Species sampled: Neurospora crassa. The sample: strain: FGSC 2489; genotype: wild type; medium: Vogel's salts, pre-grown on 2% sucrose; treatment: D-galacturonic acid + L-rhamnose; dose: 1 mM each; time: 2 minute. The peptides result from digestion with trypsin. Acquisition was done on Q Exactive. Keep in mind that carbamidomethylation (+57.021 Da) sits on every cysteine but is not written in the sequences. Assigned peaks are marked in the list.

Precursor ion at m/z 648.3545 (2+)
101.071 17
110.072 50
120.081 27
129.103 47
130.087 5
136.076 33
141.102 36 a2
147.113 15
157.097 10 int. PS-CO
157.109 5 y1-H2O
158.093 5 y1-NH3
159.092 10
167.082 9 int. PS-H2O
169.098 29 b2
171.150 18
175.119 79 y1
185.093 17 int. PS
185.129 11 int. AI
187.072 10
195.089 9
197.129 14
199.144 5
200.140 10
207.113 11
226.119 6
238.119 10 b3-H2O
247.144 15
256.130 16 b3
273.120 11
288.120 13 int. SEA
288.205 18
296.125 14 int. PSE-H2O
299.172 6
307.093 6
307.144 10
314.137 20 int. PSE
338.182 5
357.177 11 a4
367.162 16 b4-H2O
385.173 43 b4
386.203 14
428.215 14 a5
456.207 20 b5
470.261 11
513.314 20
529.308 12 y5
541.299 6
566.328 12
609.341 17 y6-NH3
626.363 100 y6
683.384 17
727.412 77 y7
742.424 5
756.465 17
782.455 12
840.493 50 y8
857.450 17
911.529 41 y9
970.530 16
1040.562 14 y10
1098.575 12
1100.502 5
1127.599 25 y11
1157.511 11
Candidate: APSEAITPPSLGR
Match confidence: 99%
Modifications: none
Formula: C56H94N16O19
Calculated mass: 1294.6881 Da
Precursor mass error: +4.9 ppm
Intensity explained: 57%
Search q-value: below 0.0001
From protein: Large ribosomal subunit protein uL13m (mrpl23, Q7SBV6)
Residues: 33-45
Taxon: Neurospora crassa
Observed mass: 1294.694 Da
Order not shown by the fragments: A1-P2, P9-G12